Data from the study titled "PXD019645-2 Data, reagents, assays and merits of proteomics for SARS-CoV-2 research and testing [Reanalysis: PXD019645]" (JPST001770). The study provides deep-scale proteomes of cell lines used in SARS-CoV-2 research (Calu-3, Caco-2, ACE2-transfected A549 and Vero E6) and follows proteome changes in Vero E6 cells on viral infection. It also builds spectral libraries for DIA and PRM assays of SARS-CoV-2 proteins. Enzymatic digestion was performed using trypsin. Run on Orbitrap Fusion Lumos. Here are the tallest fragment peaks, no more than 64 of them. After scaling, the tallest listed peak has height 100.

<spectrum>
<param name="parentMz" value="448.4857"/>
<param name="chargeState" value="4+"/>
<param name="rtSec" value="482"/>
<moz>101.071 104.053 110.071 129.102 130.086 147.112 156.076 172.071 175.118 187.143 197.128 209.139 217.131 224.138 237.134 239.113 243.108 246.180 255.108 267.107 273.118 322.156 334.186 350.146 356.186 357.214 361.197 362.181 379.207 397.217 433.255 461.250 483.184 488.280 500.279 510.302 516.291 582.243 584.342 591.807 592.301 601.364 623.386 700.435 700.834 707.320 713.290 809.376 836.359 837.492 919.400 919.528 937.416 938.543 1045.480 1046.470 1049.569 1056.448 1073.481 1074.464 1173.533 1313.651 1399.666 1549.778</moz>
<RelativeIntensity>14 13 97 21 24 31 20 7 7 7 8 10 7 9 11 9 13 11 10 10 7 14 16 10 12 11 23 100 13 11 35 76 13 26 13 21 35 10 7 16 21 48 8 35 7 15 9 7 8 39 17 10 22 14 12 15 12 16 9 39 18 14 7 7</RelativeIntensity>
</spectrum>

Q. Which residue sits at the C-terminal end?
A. Lysine, K.

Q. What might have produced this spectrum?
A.
- QLHVMDETHVINQVK (confidence 99%)

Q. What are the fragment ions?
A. 147.112 -> y1, 246.180 -> y2, 488.280 -> y4, 601.364 -> y5, 700.435 -> y6, 837.492 -> y7, 938.543 -> y8, 591.807 -> y10++, 1313.651 -> y11, 1549.778 -> y13, 379.207 -> b3, 129.102 -> y1-H2O, 130.086 -> y1-NH3, 357.214 -> y3-NH3, 584.342 -> y5-NH3, 1049.569 -> y9-H2O, 224.138 -> b2-H2O, 361.197 -> b3-H2O, 362.181 -> b3-NH3, 461.250 -> b4-NH3, 707.320 -> b6-NH3, 836.359 -> b7-NH3, 937.416 -> b8-NH3, 1073.481 -> b9-H2O, 1074.464 -> b9-NH3, 1173.533 -> b10-NH3, 1399.666 -> b12-H2O, 700.834 -> b12-NH3++, 101.071 -> a1, 209.139 -> internal HV-CO, 237.134 -> internal HV, 239.113 -> internal TH, 243.108 -> internal NQ, 483.184 -> internal DETH, 104.053 -> M immonium, 110.071 -> H immonium